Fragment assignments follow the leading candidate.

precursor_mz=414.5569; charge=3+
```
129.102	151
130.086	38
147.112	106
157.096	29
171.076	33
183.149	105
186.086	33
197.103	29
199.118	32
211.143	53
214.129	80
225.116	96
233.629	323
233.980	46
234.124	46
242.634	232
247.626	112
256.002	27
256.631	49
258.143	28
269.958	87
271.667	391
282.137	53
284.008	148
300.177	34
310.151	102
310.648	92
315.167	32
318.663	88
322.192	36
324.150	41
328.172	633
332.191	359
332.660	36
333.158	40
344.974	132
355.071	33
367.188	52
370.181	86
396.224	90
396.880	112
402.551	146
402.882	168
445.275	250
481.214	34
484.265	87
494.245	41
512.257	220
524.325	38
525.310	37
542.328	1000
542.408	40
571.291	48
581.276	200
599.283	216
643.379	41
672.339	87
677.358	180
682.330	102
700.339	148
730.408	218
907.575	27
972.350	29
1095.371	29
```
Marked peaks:
147.11,y1 +K
332.19,y3 +GQ
445.28,y4 +L
542.33,y5 +P
271.67,y5²⁺
643.38,y6 +T
322.19,y6²⁺
730.41,y7 +S
214.13,b2 +GR
328.17,b3 +N
512.26,b5 +PS
256.63,b5²⁺
599.28,b6 +S
700.34,b7 +T
129.10,y1-H2O
130.09,y1-NH3
258.14,y2-NH3
315.17,y3-NH3
197.10,b2-NH3
494.25,b5-H2O
247.63,b5-H2O²⁺
581.28,b6-H2O
682.33,b7-H2O
300.18,a3
571.29,a6
672.34,a7
183.15,internal PL-CO
186.09,internal GQ
211.14,internal PL
396.22,internal PLGQ
Call: GRNPSSTPLGQK
ID confidence: 0.99
Could also be: n/a
Modifications: none | Calculated monoisotopic mass: 1240.6524 Da | Error: -2.8 ppm | Bonds covered: 8 of 11

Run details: The sample was prepared from Homo sapiens. Enzyme used for proteolysis: trypsin. How were the ions fragmented? By HCD.